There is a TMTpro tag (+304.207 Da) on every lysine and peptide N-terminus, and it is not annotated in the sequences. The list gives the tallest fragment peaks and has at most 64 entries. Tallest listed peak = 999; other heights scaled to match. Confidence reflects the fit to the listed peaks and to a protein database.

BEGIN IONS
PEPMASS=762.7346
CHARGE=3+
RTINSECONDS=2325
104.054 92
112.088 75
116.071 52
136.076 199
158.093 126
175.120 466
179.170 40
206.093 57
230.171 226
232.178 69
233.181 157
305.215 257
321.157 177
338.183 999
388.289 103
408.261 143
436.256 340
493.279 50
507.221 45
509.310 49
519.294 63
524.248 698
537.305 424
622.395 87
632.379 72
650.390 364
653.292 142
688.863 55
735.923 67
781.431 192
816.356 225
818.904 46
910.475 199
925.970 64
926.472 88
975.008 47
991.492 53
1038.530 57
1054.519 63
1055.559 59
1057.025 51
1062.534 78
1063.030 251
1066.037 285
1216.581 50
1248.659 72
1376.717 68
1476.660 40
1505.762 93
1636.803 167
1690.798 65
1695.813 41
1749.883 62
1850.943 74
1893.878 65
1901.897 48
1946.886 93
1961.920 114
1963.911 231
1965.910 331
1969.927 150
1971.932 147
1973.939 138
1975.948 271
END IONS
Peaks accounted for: 175.120 = y1 +R; 338.183 = y2 +Y; 524.248 = y4 +GE; 653.292 = y5 +E; 816.356 = y6 +Y; 1248.659 = y7 +K; 1376.717 = y8 +Q; 688.863 = y8++; 1505.762 = y9 +E; 1636.803 = y10 +M; 818.904 = y10++; 1749.883 = y11 +I; 1850.943 = y12 +T; 925.970 = y12++; 436.256 = b1 +M; 537.305 = b2 +T; 650.390 = b3 +I; 781.431 = b4 +M; 910.475 = b5 +E; 1038.530 = b6 +Q; 735.923 = b7++ +K; 975.008 = b11++; 158.093 = y1-NH3; 321.157 = y2-NH3; 507.221 = y4-NH3; 519.294 = b2-H2O; 632.379 = b3-H2O; 408.261 = a1; 509.310 = a2; 622.395 = a3; 104.054 = imm(M); 112.088 = imm(R-NH3); 136.076 = imm(Y); 305.215 = intact tag; 926.472 = y12++ iso1
Rank 1: MTIMEQKYEGEYR
ID confidence: very high
Competing matches: none found
Molecular formula: C88[13C]14H162N20[15N]4O30S2 | Monoisotopic mass: 2285.1681 Da | Explained intensity: 65% | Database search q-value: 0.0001 | Order not fixed by the main ion series: G10-E11

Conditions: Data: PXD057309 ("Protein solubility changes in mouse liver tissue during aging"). Source species: Mus musculus. Experimental condition: run type: fraction series; material: liver; fraction: 48. Protease: trypsin. Run on Orbitrap Exploris 480, fragmented with HCD.